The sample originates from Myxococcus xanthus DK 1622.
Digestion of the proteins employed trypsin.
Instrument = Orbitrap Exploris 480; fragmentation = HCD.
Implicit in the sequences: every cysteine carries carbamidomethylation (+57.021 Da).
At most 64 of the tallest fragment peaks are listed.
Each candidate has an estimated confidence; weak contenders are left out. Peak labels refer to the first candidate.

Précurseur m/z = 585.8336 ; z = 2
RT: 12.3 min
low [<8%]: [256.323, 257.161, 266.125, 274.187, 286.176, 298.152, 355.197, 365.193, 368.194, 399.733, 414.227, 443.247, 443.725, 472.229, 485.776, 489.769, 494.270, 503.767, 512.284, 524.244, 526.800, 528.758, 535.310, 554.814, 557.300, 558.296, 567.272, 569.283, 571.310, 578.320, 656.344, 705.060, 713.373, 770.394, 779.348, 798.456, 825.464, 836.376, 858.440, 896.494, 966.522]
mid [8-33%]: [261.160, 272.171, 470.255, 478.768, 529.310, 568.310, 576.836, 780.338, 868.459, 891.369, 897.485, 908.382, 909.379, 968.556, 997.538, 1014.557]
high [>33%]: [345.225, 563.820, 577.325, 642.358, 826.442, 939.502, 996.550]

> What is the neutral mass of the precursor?
1169.653 Da, calculated as (m/z − 1.00728) × 2.

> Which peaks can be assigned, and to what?
257.161 is y2-NH3 | 274.187 is y2 | 286.176 is b3 | 345.225 is y3 | 355.197 is b4-H2O | 399.733 is y7++ | 443.247 is y8++ | 470.255 is y9-NH3++ | 478.768 is y9++ | 489.769 is b10-H2O++ | 512.284 is b5-NH3 | 526.800 is y10-NH3++ | 529.310 is b5 | 535.310 is y10++ | 577.325 is parent-NH3++ | 642.358 is y6 | 798.456 is y7 | 826.442 is b8 | 868.459 is y8-NH3 | 897.485 is b9 | 939.502 is y9-NH3 | 968.556 is a10 | 996.550 is b10

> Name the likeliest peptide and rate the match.
TLASRPAEAVR
Match probability: 0.99

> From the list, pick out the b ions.
b3, b5, b8, b9 and b10.

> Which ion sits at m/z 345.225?
It is y3 at m/z 345.225: the last 3 residues (AVR), charge 1+.